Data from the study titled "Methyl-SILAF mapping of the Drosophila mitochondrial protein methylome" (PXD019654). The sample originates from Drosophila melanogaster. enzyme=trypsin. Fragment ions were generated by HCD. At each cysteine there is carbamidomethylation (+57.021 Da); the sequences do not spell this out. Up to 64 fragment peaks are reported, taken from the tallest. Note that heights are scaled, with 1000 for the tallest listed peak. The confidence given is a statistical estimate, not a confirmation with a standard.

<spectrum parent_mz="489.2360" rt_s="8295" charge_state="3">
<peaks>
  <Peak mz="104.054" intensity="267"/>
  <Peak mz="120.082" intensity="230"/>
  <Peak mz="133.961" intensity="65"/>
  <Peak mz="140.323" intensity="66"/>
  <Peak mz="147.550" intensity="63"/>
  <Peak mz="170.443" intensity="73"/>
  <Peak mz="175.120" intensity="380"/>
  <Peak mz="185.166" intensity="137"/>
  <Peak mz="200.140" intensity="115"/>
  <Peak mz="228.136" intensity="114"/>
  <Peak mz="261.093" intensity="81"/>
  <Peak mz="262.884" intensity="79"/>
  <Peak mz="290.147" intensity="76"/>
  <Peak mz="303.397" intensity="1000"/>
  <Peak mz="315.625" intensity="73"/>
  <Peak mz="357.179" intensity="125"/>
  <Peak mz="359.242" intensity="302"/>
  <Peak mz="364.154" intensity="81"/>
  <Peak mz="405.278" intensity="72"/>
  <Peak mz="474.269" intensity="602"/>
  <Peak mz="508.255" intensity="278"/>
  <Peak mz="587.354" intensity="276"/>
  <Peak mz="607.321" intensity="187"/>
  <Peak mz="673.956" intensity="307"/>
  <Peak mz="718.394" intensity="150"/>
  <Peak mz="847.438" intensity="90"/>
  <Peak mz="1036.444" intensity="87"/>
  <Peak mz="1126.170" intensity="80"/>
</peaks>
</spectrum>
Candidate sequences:
- NLEMMEMIDALR: almost certain
PTMs: none
Calculated monoisotopic mass: 1464.6775 Da
Bond coverage: 8 of 11
From protein: Probable cytochrome P450 12a5, mitochondrial (Cyp12a5, Q9VE01)
Position in protein: 71-82
Species: Drosophila melanogaster
Residues the ladder does not order: N1-L2, A10-L11
Peak annotations: 175.12 y1, 359.24 y3, 474.27 y4, 587.35 y5, 718.39 y6, 847.44 y7, 228.14 b2, 357.18 b3, 200.14 a2, 261.09 internal-EM, 104.05 imm(M)